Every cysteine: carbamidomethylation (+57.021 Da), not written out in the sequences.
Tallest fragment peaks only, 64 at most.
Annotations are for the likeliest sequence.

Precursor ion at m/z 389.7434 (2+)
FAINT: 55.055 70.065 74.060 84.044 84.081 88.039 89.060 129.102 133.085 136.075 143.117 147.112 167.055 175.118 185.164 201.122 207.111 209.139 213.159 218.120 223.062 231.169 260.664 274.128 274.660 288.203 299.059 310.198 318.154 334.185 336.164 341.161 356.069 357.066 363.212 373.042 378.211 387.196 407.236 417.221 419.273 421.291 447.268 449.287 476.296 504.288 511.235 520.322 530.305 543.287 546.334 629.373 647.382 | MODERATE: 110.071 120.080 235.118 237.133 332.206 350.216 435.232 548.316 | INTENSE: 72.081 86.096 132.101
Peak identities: y1 +L = 132.101; y2 +V = 231.169; b3 +TPH = 336.164; b4 +V = 435.232; b4 2+ = 218.120; b5 +L = 548.316; b5 2+ = 274.660; b6 +V = 647.382; y2-H2O = 213.159; b3-H2O = 318.154; b4-H2O = 417.221; b5-H2O = 530.305; b6-H2O = 629.373; a1 = 74.060; a4 = 407.236; a5 = 520.322; HV-CO internal = 209.139; PH internal = 235.118; HV internal = 237.133; PHV internal = 334.185; HVL internal = 350.216; PHVL internal = 447.268; HVLV internal = 449.287; PHVLV internal = 546.334; P immonium = 70.065; V immonium = 72.081; L/I immonium = 86.096; H immonium = 110.071
ID: TPHVLVL
Estimated probability: 80%

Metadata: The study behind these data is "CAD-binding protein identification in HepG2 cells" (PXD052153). Sample source (organism): Homo sapiens. Sample details: strain: HepG2; material: cell lysate; genotype: stable expression of FLAG-tagged CAD; treatment: pull-down with bait FLAG-CAD; extract: anti-FLAG M2 affinity purification, on-bead tryptic digest. Digestion of the proteins employed trypsin. Recorded with HCD fragmentation (instrument: Q Exactive).